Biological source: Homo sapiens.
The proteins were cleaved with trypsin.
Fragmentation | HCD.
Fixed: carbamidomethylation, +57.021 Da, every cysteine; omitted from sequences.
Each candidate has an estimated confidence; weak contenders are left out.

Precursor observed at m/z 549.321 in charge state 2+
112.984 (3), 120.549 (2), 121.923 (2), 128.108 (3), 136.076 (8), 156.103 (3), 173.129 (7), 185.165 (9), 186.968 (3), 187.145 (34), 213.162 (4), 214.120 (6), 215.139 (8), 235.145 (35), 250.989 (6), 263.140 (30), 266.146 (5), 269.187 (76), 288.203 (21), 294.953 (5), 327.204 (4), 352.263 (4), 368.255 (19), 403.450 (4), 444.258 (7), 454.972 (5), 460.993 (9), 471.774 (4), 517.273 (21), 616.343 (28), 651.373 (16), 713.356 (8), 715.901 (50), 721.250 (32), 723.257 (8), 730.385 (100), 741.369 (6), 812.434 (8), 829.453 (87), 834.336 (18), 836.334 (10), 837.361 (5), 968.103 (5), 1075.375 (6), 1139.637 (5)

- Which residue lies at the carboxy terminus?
  Arginine [R].

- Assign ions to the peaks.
  288.203: y2
517.273: y4
616.343: y5
730.385: y6
829.453: y7
471.774: y8++
156.103: b1
269.187: b2
368.255: b3
713.356: y6-NH3
812.434: y7-NH3
128.108: a1
185.165: internal IV-CO
213.162: internal IV
214.120: internal VN
327.204: internal IVN

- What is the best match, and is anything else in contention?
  {"[+42.0106]-LIVNVNDLR": "secure"}

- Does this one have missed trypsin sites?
  Missed sites: 0.

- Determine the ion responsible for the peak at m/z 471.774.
  m/z 471.774 is identified as y8++, representing the last 8 residues (IVNVNDLR), charge 2+.

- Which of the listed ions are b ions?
  b1, b2 and b3.

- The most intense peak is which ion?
  m/z 730.385: y6, the last 6 residues (NVNDLR), charge 1+.